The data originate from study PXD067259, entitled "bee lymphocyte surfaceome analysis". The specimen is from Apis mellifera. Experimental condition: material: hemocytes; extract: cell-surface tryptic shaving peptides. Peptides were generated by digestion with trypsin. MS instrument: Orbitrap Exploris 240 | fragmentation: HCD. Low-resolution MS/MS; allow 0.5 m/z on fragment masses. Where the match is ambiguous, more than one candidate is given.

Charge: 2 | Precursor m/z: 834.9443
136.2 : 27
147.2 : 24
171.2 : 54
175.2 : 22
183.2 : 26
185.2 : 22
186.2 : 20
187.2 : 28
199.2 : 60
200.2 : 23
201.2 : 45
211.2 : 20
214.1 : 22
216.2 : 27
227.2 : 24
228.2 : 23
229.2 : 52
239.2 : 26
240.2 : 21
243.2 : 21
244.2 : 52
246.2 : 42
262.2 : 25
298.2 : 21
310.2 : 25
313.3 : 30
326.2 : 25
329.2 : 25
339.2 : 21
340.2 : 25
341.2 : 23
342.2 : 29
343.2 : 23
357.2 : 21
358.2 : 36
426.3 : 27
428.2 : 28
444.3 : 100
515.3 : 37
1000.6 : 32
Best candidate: VVNENIENLEAPTVK
Certainty: 0.99
Mods: none
Molecular formula: C72H121N19O26
Monoisotopic mass: 1667.8730 Da
Precursor error: +0.6 ppm
Cleavages seen: 7 of 14
Protein match: Uncharacterized protein LOC727239 (LOC727239, A0A7M7ML58)
Location: 160-174
Organism: Apis mellifera
Precursor neutral mass: 1667.874 Da
Peptide ends: one end was not made by the enzyme
Assignments:
y1 147.2
a2 171.2
b2 199.2
y2-NH3 229.2
y2 246.2
b3 313.3
y3-H2O 329.2
y4-H2O 426.3
y4 444.3
y5 515.3
y9 1000.6